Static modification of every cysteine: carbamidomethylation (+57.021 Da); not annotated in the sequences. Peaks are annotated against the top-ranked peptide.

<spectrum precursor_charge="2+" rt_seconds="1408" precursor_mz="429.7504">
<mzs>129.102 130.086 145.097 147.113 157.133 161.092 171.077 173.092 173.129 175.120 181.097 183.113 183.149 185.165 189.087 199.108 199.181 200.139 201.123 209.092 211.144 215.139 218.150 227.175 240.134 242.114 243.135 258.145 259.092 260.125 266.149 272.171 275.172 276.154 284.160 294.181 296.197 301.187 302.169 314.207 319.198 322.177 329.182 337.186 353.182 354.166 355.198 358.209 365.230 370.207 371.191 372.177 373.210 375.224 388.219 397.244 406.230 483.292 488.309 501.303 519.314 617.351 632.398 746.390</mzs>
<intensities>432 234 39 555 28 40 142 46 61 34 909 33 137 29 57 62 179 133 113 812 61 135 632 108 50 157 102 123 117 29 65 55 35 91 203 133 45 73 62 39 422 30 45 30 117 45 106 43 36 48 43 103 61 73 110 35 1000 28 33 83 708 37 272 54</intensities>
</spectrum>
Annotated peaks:
129.102: y1-H2O
130.086: y1-NH3
145.097: TA-CO internal
147.113: y1
161.092: ST-CO internal
171.077: ST-H2O internal
173.092: TA internal
183.149: PI-CO internal
189.087: ST internal
199.108: a2
199.181: IL-CO internal
200.139: y2-H2O
201.123: y2-NH3
209.092: b2-H2O
211.144: PI internal
218.150: y2
227.175: IL internal
242.114: STA-H2O internal
260.125: STA internal
296.197: ILS-H2O internal
301.187: y3-H2O
302.169: y3-NH3
314.207: ILS internal
319.198: y3
322.177: b3-H2O
365.230: y7++
373.210: LSTA internal
388.219: y4-H2O
406.230: y4
501.303: y5-H2O
519.314: y5
632.398: y6
Top hit: EPILSTAK (secure, 99%)
Calculated monoisotopic mass: 857.4858 Da
Precursor mass error: +0.5 ppm
Explained intensity: 69%
Backbone bonds with an ion: 7 of 7
Measured neutral mass: 857.486 Da
Residues whose order the peaks leave open: none

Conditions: Sample conditions: run type: standard. Fragmentation type: HCD. The sample consists of synthetic peptides.